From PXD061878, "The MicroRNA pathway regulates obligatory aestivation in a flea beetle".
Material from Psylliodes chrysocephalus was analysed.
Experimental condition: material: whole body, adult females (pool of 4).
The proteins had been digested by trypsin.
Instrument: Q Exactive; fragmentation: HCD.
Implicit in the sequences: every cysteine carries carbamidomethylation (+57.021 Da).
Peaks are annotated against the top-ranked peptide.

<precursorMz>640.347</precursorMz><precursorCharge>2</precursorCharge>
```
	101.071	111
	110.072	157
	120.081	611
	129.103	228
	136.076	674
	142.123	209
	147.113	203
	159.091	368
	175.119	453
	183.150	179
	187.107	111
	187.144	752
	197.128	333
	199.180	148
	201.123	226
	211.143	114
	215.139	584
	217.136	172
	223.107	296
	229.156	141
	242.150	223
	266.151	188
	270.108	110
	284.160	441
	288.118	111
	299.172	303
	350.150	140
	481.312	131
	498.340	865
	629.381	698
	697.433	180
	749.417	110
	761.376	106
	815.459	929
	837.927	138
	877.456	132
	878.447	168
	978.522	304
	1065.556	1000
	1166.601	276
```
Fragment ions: y8+ = 1065.556 | y6+ = 815.459 | y4+ = 498.340 | a2+ = 187.144 | y5+ = 629.381 | Y immonium = 136.076 | b2+ = 215.139 | y1+ = 175.119 | b3-H2O+ = 284.160 | W immonium = 159.091 | b2-H2O+ = 197.128 | y7+ = 978.522 | y9+ = 1166.601 | internal-PL-CO = 183.150 | internal-YW = 350.150 | y4-NH3+ = 481.312 | internal-PL = 211.143
Rank 1: ITSYWMPLIR (prob. 99%)
PTMs: none
Chemical formula: C61H94N14O14S
Matched intensity: 65%
Cleavages seen: 7 of 9
From protein: Mitochondrial Rho GTPase (PSYICH_LOCUS11895, A0A9P0D583)
Protein positions: 108-117
Stretches of unproven order: P7-I9